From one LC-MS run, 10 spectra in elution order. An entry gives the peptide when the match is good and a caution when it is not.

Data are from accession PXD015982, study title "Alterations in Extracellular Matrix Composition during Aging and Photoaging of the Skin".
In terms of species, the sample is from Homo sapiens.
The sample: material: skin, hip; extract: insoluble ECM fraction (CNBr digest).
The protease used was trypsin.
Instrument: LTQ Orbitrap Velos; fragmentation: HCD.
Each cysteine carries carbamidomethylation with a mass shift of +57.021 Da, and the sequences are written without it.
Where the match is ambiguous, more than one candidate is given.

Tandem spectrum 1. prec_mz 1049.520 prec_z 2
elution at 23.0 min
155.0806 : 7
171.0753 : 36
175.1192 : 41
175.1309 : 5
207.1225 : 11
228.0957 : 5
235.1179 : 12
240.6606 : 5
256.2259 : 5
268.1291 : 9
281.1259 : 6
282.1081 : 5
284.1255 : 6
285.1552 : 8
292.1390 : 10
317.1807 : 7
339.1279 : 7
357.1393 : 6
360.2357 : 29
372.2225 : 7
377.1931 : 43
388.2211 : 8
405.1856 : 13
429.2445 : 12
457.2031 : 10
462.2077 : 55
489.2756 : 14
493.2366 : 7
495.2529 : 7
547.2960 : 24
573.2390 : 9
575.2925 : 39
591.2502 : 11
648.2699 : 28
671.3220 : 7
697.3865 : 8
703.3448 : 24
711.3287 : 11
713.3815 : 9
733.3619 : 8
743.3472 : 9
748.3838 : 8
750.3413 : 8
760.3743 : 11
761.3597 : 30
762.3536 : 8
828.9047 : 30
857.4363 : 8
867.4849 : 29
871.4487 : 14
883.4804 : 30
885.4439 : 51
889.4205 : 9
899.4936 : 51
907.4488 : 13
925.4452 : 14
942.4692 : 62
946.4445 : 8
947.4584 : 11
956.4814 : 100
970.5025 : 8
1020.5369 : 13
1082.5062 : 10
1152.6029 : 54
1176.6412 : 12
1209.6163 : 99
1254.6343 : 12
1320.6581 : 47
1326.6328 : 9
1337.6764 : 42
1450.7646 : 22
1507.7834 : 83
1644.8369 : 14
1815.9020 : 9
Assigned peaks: 956.4814 [y19^2+], 1209.6163 [y12], 1507.7834 [y15], 942.4692 [y9], 462.2077 [int(P(+15.99)GPHG)], 1152.6029 [y11], 885.4439 [y8], 1320.6581 [y13-17], 1337.6764 [y13], 175.1192 [y1], 575.2925 [int(P(+15.99)GPHGI)], 171.0753 [int(P(+15.99)G)], 761.3597 [b8], 360.2357 [y3], 648.2699 [b7], 703.3448 [b15-18^2+], 1450.7646 [y14], 871.4487 [y17^2+], 489.2756 [y4], 1644.8369 [y16], 925.4452 [y9-17], 405.1856 [int(P(+15.99)GPH)], 235.1179 [int(PH)], 207.1225 [int(PH-28)], 591.2502 [b6], 292.1390 [int(GPH)], 573.2390 [b6-18], 743.3472 [b8-18], 268.1291 [int(P(+15.99)GP)], 889.4205 [b9], 733.3619 [a8], 762.3536 [b8 iso1], 946.4445 [b10], 155.0806 [int(GP)], 339.1279 [b4-18], 357.1393 [b4], 282.1081 [b3-18]
Rank 1: GEP(+15.99)GPHGIQGPIGPP(+15.99)GEEGKR
Match probability: 0.70
Other candidates: GEP(+15.99)GPHGIQGPIGP(+15.99)PGEEGKR 0.05; other 0.25
Localization is not certain.

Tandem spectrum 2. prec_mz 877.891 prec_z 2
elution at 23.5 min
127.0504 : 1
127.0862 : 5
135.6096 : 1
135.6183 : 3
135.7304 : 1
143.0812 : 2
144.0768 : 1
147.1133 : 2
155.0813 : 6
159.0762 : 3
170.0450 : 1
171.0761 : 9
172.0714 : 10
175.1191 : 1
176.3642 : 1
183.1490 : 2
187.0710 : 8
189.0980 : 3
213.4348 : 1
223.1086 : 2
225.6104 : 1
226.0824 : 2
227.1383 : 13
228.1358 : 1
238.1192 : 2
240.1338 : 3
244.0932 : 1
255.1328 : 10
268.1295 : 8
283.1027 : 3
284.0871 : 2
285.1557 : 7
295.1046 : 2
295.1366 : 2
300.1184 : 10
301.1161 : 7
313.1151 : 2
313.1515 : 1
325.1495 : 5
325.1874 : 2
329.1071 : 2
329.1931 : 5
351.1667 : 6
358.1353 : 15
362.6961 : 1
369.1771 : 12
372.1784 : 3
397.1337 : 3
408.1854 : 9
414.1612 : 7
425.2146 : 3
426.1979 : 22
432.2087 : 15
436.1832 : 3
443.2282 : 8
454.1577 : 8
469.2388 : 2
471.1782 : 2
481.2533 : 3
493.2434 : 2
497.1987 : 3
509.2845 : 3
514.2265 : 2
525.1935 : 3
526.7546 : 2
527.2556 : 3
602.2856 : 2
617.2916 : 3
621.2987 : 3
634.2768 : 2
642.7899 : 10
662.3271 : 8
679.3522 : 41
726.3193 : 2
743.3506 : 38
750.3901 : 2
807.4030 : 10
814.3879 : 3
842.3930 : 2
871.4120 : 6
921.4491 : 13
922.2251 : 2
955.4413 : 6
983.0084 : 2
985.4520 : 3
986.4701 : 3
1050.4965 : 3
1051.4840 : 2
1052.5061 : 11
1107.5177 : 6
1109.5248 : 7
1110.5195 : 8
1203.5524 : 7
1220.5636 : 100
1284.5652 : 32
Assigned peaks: 1220.5636 [y13-64], 679.3522 [y7-64], 743.3506 [y7], 1284.5652 [y13], 358.1353 [b4], 921.4491 [y10-64], 300.1184 [int(P(+15.99)GE)], 807.4030 [y9-64], 642.7899 [y13^2+], 268.1295 [int(P(+15.99)GP)], 187.0710 [b2], 301.1161 [b3], 285.1557 [int(NGL)], 414.1612 [int(P(+15.99)GEN)], 871.4120 [y9], 1107.5177 [y12-64], 329.1931 [y3], 283.1027 [b3-18], 814.3879 [y8], 159.0762 [a2], 985.4520 [y10], 509.2845 [y5-64], 1050.4965 [y11-64], 986.4701 [y10 iso1], 750.3901 [y8-64], 726.3193 [y7-17], 634.2768 [y13-17^2+], 471.1782 [int(P(+15.99)GENG)], 1051.4840 [y11-64 iso1], 284.0871 [b3-17], 175.1191 [y1]
Rank 1: GENGLP(+15.99)GENGAP(+15.99)GPM(+15.99)GPR
Match probability: 0.50
Other candidates: GENGLP(+15.99)GENGAP(+15.99)GP(+15.99)MGPR 0.15; other 0.35
Localization is not certain.

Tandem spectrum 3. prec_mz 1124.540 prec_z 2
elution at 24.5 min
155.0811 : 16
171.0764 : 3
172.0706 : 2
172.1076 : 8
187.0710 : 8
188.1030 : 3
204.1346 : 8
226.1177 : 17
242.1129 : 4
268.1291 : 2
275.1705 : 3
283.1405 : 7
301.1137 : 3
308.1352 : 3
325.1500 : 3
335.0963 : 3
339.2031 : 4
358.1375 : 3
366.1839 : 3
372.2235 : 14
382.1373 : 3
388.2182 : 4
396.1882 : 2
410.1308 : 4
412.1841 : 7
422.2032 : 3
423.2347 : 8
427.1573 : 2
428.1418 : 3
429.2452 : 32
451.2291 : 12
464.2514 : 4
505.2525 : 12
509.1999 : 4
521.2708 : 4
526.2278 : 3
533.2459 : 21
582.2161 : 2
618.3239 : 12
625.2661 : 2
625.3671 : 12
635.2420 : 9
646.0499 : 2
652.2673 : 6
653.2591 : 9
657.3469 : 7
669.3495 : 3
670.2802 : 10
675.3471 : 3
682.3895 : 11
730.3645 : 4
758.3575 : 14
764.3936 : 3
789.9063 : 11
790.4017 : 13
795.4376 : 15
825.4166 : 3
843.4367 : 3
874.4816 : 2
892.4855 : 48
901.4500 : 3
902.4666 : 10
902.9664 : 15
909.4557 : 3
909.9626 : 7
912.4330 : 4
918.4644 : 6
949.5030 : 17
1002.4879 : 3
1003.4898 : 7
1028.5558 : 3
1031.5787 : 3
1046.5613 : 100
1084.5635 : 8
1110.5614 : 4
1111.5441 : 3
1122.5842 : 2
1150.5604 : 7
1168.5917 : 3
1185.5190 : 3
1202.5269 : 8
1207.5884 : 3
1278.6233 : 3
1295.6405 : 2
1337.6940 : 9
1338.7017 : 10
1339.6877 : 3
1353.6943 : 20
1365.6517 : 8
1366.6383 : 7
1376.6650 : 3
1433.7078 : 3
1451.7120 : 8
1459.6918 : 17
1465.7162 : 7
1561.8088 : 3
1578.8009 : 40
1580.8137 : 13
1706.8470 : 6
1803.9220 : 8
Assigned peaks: 1046.5613 [y12], 892.4855 [y10], 1578.8009 [y18], 429.2452 [y5], 533.2459 [int(P(+15.99)GAPGH)], 226.1177 [int(PGA)], 949.5030 [y11], 155.0811 [int(PG)], 795.4376 [y9], 902.9664 [y21^2+ iso1], 372.2235 [y4], 790.4017 [y18^2+ iso1], 625.3671 [y7], 789.9063 [y18^2+], 682.3895 [y8], 902.4666 [y21^2+], 1338.7017 [y15 iso1], 670.2802 [b8], 653.2591 [b8-17], 1337.6940 [y15], 1202.5269 [b14], 1803.9220 [y21], 204.1346 [y2], 187.0710 [b2], 283.1405 [int(GAPG)], 1706.8470 [y20], 652.2673 [b8-18], 242.1129 [int(GSP)], 521.2708 [int(PP(+15.99)GPVG)], 464.2514 [int(PP(+15.99)GPV)], 325.1500 [int(GPP(+15.99)G)], 422.2032 [int(PGPP(+15.99)G)], 1339.6877 [y15 iso2], 428.1418 [b5-17], 171.0764 [int(P(+15.99)G)], 358.1375 [b4], 669.3495 [y15^2+], 301.1137 [b3], 275.1705 [y3], 825.4166 [y19^2+], 172.0706 [int(NG)], 396.1882 [int(PGAP(+15.99)G)], 427.1573 [b5-18], 268.1291 [int(GPP(+15.99))], 582.2161 [b7-17]
Rank 1: GENGSPGAP(+15.99)GAPGHPGPP(+15.99)GPVGPAGK
Match probability: 0.70
Other candidates: GENGSPGAPGAP(+15.99)GHPGPP(+15.99)GPVGPAGK 0.05; other 0.25
Localization is not certain.

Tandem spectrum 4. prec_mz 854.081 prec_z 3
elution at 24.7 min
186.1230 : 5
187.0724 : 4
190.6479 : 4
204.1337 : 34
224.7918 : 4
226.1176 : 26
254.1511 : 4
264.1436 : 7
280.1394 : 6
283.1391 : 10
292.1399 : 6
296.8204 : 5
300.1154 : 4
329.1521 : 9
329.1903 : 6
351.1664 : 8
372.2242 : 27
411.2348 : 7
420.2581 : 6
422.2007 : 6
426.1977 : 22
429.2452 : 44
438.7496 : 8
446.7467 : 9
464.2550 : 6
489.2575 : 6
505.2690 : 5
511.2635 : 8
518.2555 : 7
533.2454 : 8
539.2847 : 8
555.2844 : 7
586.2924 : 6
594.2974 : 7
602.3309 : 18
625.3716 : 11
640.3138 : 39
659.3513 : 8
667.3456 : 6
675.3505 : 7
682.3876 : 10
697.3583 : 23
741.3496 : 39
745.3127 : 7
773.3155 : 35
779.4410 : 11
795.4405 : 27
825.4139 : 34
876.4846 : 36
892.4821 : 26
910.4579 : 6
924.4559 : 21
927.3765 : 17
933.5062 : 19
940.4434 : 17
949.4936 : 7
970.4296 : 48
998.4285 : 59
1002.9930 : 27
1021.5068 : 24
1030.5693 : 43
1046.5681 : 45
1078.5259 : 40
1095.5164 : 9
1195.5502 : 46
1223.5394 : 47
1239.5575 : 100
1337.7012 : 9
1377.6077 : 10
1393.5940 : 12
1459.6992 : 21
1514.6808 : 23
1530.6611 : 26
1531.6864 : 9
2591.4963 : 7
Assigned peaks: 998.4285 [b11], 970.4296 [a11], 1223.5394 [b14], 1195.5502 [a14], 1046.5681 [y12], 429.2452 [y5], 876.4846 [y10], 773.3155 [b8], 204.1337 [y2], 372.2242 [y4], 226.1176 [int(PGA)], 1514.6808 [b17], 933.5062 [y11], 927.3765 [b10], 779.4410 [y9], 625.3716 [y7], 1377.6077 [b16], 682.3876 [y8], 283.1391 [int(GAPG)], 329.1521 [b3], 1337.7012 [y15], 438.7496 [y10^2+], 745.3127 [a8], 422.2007 [int(P(+15.99)GPPG)], 292.1399 [int(PGH)], 505.2690 [int(PPGPVG)], 186.1230 [y2-18], 254.1511 [int(GPV)]
Rank 1: GDRGENGSPGAPGAPGHP(+15.99)GPPGPVGPAGK
Match probability: 0.25
Other candidates: GDRGENGSPGAPGAP(+15.99)GHPGPPGPVGPAGK 0.25; GDRGENGSPGAPGAPGHPGPP(+15.99)GPVGPAGK 0.20; other 0.30
Localization is not certain.

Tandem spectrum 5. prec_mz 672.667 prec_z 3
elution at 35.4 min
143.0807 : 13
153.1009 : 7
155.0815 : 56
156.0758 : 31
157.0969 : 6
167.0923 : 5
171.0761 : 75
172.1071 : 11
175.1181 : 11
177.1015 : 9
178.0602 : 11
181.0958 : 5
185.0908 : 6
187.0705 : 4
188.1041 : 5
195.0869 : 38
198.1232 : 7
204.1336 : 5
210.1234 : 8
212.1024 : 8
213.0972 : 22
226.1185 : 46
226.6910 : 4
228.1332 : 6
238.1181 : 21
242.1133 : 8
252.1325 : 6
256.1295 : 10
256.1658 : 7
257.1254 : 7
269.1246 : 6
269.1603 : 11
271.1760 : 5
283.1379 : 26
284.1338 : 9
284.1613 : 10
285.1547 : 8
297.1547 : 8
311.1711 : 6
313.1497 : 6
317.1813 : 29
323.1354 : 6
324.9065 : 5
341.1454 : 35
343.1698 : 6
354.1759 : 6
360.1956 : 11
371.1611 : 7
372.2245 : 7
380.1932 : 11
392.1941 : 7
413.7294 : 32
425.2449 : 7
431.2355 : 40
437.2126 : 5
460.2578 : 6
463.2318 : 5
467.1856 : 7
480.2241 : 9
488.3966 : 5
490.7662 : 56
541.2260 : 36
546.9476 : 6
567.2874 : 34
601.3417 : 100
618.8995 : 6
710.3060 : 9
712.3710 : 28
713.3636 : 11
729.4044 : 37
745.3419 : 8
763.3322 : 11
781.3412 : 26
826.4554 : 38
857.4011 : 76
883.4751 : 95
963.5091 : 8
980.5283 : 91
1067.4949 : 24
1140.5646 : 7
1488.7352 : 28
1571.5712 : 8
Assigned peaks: 601.3417 [y6], 883.4751 [y9], 980.5283 [y10], 155.0815 [int(PG)], 490.7662 [y10^2+], 226.1185 [int(PQ)], 431.2355 [y4], 826.4554 [y8], 729.4044 [y7], 341.1454 [int(PGAD)], 413.7294 [y8^2+], 712.3710 [y7-17], 781.3412 [b10], 283.1379 [int(GPQ)], 238.1181 [int(PGT-18)], 175.1181 [y1], 380.1932 [int(PGPQ)], 763.3322 [b10-18], 360.1956 [y3], 713.3636 [y7-17 iso1], 256.1295 [int(PGT)], 710.3060 [b9], 963.5091 [y10-17], 242.1133 [b3], 285.1547 [a4], 297.1547 [int(PAGA)], 467.1856 [b6-18], 198.1232 [int(PQ-28)], 257.1254 [int(AGQ)], 252.1325 [int(PGP)], 313.1497 [b4], 185.0908 [b2], 157.0969 [a2], 343.1698 [y3-17], 437.2126 [int(PGPQG)], 187.0705 [int(AD)]
Rank 1: SPGADGPAGAPGTPGPQGIAGQR
Match probability: 0.99
Other candidates: none found
Theoretical neutral mass: 2014.9821 Da | From protein: Collagen alpha-1(I) chain (COL1A1, P02452)

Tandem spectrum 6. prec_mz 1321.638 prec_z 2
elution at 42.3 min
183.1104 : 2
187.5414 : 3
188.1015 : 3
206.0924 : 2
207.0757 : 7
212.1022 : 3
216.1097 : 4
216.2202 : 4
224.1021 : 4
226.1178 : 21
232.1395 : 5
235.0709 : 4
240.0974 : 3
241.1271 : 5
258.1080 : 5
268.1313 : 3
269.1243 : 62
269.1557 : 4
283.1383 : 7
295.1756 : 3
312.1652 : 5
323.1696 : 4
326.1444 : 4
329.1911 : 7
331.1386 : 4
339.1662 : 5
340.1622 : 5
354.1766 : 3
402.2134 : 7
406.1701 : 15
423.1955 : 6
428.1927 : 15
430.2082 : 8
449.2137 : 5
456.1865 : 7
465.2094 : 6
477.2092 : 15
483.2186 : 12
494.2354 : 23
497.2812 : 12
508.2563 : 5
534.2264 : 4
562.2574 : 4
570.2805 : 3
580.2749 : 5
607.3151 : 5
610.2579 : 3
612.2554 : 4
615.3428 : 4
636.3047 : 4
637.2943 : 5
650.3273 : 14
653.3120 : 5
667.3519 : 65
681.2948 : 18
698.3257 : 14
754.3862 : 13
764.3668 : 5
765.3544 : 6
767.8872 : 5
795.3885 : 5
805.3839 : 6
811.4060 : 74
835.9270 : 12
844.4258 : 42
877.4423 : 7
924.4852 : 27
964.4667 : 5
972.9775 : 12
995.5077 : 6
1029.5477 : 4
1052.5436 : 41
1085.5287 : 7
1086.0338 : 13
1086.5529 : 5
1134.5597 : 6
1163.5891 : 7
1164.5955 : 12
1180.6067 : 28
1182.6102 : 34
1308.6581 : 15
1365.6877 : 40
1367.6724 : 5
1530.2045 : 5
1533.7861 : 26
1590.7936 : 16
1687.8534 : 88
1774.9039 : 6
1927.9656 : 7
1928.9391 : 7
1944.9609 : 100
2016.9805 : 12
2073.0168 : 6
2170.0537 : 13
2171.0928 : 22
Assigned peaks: 1944.9609 [y22], 1687.8534 [y19], 811.4060 [y9], 667.3519 [y7], 269.1243 [int(PGN)], 844.4258 [y19^2+], 1052.5436 [y12], 1365.6877 [y15], 1180.6067 [y13], 924.4852 [y10], 1533.7861 [y17], 494.2354 [int(PGNPGA)], 2171.0928 [y25 iso1], 226.1178 [int(PGA)], 681.2948 [b8-17], 1590.7936 [y18], 1308.6581 [y14], 698.3257 [b8], 650.3273 [y7-17], 2170.0537 [y25], 1086.0338 [y25^2+ iso1], 754.3862 [y8], 835.9270 [y19-17^2+], 483.2186 [int(PGAP(+15.99)GS)], 497.2812 [y5], 972.9775 [y22^2+], 456.1865 [b5-17], 1163.5891 [y13-17], 329.1911 [y3], 1928.9391 [y22-17 iso1], 283.1383 [int(GPAG)], 1927.9656 [y22-17], 1085.5287 [y25^2+], 423.1955 [int(PGNPG)], 2073.0168 [y24], 995.5077 [y11], 1774.9039 [y20], 339.1662 [int(PGAP(+15.99))], 1086.5529 [y25^2+ iso2], 508.2563 [int(PGPAGQ)], 340.1622 [int(NPGA)], 312.1652 [y3-17], 964.4667 [y22-17^2+], 258.1080 [int(P(+15.99)GS)], 326.1444 [int(GNPG)], 323.1696 [int(PGPA)], 610.2579 [b7-17], 354.1766 [int(PAGQ)], 212.1022 [int(NP)], 240.0974 [int(P(+15.99)GS-18)], 268.1313 [int(P(+15.99)GP)]
Rank 1: GFPGNPGAP(+15.99)GSPGPAGQQGAIGSP(+15.99)GPAGPR
Match probability: 0.75
Other candidates: other 0.25

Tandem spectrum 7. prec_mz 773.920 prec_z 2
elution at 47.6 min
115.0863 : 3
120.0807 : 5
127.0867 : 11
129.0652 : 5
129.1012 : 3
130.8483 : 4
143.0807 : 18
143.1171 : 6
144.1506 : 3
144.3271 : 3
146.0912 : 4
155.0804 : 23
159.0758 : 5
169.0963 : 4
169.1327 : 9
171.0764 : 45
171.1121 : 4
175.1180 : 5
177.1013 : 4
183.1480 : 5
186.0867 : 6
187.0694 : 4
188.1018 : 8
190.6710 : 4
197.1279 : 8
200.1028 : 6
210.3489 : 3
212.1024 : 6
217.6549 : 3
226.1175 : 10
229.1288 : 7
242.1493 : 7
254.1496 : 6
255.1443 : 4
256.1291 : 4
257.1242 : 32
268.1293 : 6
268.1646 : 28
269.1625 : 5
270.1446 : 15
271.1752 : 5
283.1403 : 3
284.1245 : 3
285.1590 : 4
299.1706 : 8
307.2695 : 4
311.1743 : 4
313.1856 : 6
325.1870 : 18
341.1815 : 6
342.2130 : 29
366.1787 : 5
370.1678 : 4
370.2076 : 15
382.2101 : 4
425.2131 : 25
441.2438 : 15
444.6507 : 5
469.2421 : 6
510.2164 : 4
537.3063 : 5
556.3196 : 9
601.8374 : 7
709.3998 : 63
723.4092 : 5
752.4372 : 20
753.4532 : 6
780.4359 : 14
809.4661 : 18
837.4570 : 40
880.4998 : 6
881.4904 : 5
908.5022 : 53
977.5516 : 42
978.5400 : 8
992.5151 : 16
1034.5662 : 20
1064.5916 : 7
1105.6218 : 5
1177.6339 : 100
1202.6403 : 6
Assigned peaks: 1177.6339 [y13], 709.3998 [y7], 908.5022 [y10], 171.0764 [int(P(+15.99)G)], 837.4570 [y9], 257.1242 [b4], 342.2130 [a5], 268.1646 [int(PGL)], 425.2131 [y4-17], 155.0804 [int(PG)], 143.0807 [int(AA)], 992.5151 [b13], 370.2076 [b5], 270.1446 [int(P(+15.99)GV)], 780.4359 [y8], 127.0867 [int(PG-28)], 226.1175 [int(GAP)], 299.1706 [int(VAGA)], 242.1493 [int(AGL)], 229.1288 [a4], 1064.5916 [y12], 341.1815 [int(GLP(+15.99)G)], 313.1856 [int(AAGL)], 469.2421 [int(P(+15.99)GVAGA)], 143.1171 [int(GL-28)], 268.1293 [int(P(+15.99)GP)], 200.1028 [b3], 129.0652 [b2], 175.1180 [y1], 169.0963 [int(AP)], 255.1443 [y2-17], 285.1590 [int(GVAG)], 171.1121 [int(GL)], 283.1403 [int(GAPG)], 115.0863 [int(AA-28)]
Rank 1: GAAGLP(+15.99)GVAGAPGLP(+15.99)GPR
Match probability: 0.70
Other candidates: other 0.30

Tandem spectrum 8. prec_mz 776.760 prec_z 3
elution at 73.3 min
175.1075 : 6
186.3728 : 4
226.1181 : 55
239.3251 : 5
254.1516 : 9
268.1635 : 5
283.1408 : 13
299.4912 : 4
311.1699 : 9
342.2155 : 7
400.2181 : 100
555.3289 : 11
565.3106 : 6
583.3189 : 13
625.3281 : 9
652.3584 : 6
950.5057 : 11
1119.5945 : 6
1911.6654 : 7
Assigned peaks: 400.2181 [y5], 226.1181 [int(PQ)], 283.1408 [int(QPG)], 583.3189 [b8], 555.3289 [a8], 950.5057 [b13], 625.3281 [y7], 254.1516 [int(GVP)], 311.1699 [int(GGVP)], 175.1075 [y2], 565.3106 [b8-18]
Rank 1: AGAGLGGVPGVGGLGVSAGAVVPQPGAGV
Match probability: 0.60
Other candidates: other 0.40

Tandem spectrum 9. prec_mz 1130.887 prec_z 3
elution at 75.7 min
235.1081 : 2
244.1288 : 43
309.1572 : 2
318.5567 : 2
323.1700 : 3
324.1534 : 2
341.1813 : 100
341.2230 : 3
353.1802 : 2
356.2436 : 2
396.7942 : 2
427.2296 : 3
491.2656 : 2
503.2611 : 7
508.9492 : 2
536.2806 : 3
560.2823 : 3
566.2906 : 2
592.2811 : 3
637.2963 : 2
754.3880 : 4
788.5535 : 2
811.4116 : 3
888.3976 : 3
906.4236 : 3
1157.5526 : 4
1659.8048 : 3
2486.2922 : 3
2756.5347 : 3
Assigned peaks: 341.1813 [y3], 244.1288 [y2], 503.2611 [int(PPGPPG)], 1157.5526 [b14], 1659.8048 [b20], 906.4236 [b11], 323.1700 [y3-18], 637.2963 [b8-18], 566.2906 [y5], 353.1802 [int(PPSA)], 324.1534 [y3-17], 235.1081 [int(FS)], 309.1572 [int(GPPG)]
Rank 1: TGDAGPVGPPGPPGPPGPPGPPSAGFDFSFLPQPPQ
Match probability: 0.60
Other candidates: other 0.40

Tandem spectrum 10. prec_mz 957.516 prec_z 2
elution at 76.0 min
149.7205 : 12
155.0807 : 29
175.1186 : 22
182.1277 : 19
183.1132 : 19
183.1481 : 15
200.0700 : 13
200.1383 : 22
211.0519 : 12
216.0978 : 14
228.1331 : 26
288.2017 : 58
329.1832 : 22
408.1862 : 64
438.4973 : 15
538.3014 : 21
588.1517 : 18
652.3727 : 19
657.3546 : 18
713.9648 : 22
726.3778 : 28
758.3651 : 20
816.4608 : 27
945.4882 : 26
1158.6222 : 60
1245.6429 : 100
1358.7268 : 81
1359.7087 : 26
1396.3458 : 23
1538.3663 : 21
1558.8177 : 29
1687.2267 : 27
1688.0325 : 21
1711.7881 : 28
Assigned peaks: 1245.6429 [y11], 1358.7268 [y12], 1158.6222 [y10], 288.2017 [y2], 1558.8177 [y14], 816.4608 [y7], 1359.7087 [y12 iso1], 945.4882 [y8], 228.1331 [b2], 200.1383 [a2], 175.1186 [y1], 329.1832 [int(QSL)], 538.3014 [b5-18], 652.3727 [b6-17], 216.0978 [int(QS)]
Rank 1: QVQSLISNVESQLAEIR
Match probability: 0.99
Other candidates: none found
Theoretical neutral mass: 1913.0218 Da